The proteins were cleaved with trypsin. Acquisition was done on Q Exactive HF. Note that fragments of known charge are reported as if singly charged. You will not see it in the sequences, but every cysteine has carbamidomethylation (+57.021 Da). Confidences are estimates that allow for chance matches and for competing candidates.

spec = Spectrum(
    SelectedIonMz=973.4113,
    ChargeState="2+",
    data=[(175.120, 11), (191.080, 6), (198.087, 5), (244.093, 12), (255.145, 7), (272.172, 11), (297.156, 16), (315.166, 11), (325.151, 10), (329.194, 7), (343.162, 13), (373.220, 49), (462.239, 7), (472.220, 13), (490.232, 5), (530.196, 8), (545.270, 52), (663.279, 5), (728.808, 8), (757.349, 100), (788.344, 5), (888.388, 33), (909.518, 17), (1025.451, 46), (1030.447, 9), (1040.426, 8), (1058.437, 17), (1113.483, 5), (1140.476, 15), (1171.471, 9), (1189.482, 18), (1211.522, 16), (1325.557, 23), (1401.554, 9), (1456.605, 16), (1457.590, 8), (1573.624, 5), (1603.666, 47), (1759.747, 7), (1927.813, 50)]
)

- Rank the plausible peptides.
  EGGVFMNADHMPDGDTPR [very high]

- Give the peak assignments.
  [(757.349, "y7+"), (545.270, "y5+"), (373.220, "y3+"), (1603.666, "y14+"), (1025.451, "y9+"), (888.388, "y8+"), (1325.557, "y12+"), (1189.482, "b11+"), (1058.437, "b10+"), (1456.605, "y13+"), (1211.522, "y11+"), (1140.476, "y10+"), (472.220, "b5-H2O+"), (343.162, "b4+"), (244.093, "b3+"), (272.172, "y2+"), (315.166, "a4+"), (175.120, "y1+"), (325.151, "b4-H2O+"), (1401.554, "b13+"), (1030.447, "a10+"), (1171.471, "b11-H2O+"), (728.808, "y13++"), (1040.426, "b10-H2O+"), (255.145, "y2-NH3+"), (1759.747, "y16+"), (462.239, "a5+"), (490.232, "b5+"), (663.279, "y12++"), (1573.624, "b15+"), (788.344, "b8-H2O+")]

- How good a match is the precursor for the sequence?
  Theory gives m/z 973.4120; the error is then -0.7 ppm.